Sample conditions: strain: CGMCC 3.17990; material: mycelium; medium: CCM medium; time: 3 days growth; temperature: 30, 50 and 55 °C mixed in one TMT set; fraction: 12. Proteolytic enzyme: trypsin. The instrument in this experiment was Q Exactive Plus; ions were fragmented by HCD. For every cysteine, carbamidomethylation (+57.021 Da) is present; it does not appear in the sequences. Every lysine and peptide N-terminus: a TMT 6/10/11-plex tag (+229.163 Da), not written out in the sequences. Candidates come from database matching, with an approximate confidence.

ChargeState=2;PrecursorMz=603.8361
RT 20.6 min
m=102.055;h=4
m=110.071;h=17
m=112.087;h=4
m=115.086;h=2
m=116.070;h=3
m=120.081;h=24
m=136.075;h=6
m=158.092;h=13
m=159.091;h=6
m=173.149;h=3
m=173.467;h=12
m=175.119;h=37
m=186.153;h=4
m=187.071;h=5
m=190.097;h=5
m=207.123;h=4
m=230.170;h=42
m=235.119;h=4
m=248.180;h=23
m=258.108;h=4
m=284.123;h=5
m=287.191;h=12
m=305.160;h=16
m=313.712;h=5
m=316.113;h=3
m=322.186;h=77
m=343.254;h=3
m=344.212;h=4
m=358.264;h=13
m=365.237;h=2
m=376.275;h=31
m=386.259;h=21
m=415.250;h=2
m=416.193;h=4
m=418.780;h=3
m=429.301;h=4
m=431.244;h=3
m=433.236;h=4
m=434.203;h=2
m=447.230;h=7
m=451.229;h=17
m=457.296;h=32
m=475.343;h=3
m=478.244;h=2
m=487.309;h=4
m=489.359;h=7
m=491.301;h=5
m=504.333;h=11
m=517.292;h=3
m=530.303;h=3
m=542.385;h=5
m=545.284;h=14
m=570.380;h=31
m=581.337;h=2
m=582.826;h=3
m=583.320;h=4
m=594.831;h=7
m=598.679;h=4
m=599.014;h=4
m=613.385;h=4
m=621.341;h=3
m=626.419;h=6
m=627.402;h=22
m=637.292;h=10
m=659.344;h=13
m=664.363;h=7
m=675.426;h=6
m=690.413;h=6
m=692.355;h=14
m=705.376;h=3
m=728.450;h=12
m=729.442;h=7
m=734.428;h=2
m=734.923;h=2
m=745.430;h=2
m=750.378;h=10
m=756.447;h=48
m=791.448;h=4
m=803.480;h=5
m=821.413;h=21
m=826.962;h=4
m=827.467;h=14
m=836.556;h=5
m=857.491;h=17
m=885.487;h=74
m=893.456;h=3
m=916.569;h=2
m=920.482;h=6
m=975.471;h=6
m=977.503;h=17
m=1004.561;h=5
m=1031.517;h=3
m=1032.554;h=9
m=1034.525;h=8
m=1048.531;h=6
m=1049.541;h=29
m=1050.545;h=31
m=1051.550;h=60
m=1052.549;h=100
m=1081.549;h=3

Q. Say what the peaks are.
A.
175.119,y1 +R
322.186,y2 +F
451.229,y3 +E
637.292,y5 +GE
750.378,y6 +L
821.413,y7 +A
920.482,y8 +V
287.191,b1 +G
386.259,b2 +V
457.296,b3 +A
570.380,b4 +L
627.402,b5 +G
756.447,b6 +E
885.487,b7 +E
1032.554,b8 +F
158.092,y1-NH3
305.160,y2-NH3
434.203,y3-NH3
358.264,a2
429.301,a3
542.385,a4
728.450,a6
857.491,a7
1004.561,a8
594.831,prec-H2O++
187.071,int(GE)
316.113,int(GEE)
102.055,imm(E)
112.087,imm(R-NH3)
120.081,imm(F)
230.170,tag ion

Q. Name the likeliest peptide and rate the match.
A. GVALGEEFR (near certain)